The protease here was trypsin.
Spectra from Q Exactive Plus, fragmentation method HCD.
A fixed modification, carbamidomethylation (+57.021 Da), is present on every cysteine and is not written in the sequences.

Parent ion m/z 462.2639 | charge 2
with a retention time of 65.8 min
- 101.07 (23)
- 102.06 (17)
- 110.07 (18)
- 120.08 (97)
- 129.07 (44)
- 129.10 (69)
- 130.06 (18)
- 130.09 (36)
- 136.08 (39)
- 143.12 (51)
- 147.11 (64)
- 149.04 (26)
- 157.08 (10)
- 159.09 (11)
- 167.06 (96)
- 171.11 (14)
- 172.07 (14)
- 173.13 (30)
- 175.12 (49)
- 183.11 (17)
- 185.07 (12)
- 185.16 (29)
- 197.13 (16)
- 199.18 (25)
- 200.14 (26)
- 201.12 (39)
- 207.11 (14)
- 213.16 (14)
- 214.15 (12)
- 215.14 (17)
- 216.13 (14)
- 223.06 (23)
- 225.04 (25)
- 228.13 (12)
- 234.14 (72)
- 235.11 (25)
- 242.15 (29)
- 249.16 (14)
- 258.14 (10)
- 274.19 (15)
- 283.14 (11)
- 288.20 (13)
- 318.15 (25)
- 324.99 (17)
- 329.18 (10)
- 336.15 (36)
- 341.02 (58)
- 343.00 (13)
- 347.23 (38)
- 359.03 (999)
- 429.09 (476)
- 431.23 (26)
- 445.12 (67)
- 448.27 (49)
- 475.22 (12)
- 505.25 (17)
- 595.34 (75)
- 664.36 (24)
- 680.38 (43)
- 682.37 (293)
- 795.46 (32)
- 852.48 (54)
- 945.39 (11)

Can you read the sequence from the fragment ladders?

Neutral precursor mass: 922.513 Da, from m/z 462.2639 at charge 2+.

y ladder as read from the C-terminus, with water plus a proton (19.018) as the base:
y1 147.11: +128.09 = K
y2 234.14: +87.03 = S
y3 347.23: +113.09 = L/I
y4 448.27: +101.04 = T
y5 595.34: +147.07 = F
y6 682.37: +87.03 = S
y7 795.46: +113.09 = L/I
y8 852.48: +57.02 = G
From: last y ion; to: whole peptide (MH+); difference: 71.04 = A

b ladder, read from the N-terminal end, beginning with a proton (1.007):
b? 129.07: +128.06 = a gap (could be Q, or A + G, in either order)
b? 242.15: +113.08 = L/I
b? 329.18: +87.03 = S

Matched peptide: AGISFTLSK. Calculated mass: 922.512 Da. Telling L from I takes more than these masses.

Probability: 99%
Peak assignments:
mz,ion
147.11,y1
234.14,y2
347.23,y3
448.27,y4
595.34,y5
682.37,y6
795.46,y7
852.48,y8
129.07,b2
242.15,b3
329.18,b4
129.10,y1-H2O
130.09,y1-NH3
216.13,y2-H2O
664.36,y6-H2O
101.07,a2
214.15,a3
318.15,SFT-H2O internal
336.15,SFT internal
120.08,F immonium